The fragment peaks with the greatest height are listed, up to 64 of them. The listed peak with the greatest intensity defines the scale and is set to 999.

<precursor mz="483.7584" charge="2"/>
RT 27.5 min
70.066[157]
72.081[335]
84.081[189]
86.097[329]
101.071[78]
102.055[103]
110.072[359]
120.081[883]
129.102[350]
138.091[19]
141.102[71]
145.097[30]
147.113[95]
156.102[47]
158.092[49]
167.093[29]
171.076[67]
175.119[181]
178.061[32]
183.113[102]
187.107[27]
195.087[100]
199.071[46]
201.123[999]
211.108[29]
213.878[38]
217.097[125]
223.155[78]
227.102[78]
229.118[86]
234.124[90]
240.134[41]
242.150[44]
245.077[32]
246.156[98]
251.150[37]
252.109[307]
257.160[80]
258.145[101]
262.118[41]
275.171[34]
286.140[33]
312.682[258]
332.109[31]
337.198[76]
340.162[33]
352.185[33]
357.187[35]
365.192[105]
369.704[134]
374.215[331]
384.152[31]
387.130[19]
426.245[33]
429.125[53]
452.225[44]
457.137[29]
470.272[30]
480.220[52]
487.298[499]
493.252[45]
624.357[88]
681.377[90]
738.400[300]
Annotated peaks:
- 86.097: L/I immonium
- 101.071: Q immonium
- 110.072: H immonium
- 158.092: y1-NH3
- 167.093: int GH-CO
- 175.119: y1
- 195.087: int GH
- 201.123: a2
- 211.108: b2-H2O
- 223.155: int HI-CO
- 229.118: b2
- 242.150: int IQ
- 246.156: y2
- 251.150: int HI
- 252.109: int GGH
- 258.145: a3
- 286.140: b3
- 312.682: y5++
- 357.187: y3-NH3
- 365.192: int LGGH
- 369.704: y7++
- 374.215: y3
- 426.245: y8++
- 452.225: a5
- 470.272: y4-NH3
- 480.220: b5
- 487.298: y4
- 624.357: y5
- 681.377: y6
- 738.400: y7
Proposed sequence: DLGGHIQAR
Estimated probability: 99%
Competing matches: none
Formula: C40H67N15O13; Precursor mass error: -2.1 ppm; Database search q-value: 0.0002; From protein: Small COPII coat GTPase SAR1 (SAR1, P20606); Observed mass: 965.502 Da; Residues whose order the peaks leave open: none

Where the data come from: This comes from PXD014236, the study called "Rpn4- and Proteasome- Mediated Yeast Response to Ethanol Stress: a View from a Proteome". Sample source (organism): Saccharomyces cerevisiae. Baker's yeast strains (wild type, RPN4 deletion, and reduced-proteasome PRE1 promoter mutant) were exposed briefly to ethanol. The proteomes were compared to see how the ubiquitin-proteasome system and Rpn4 shape the ethanol stress response. Conditions of this sample: medium: YPD. Proteins were proteolysed with trypsin. Data acquired on Q Exactive HF.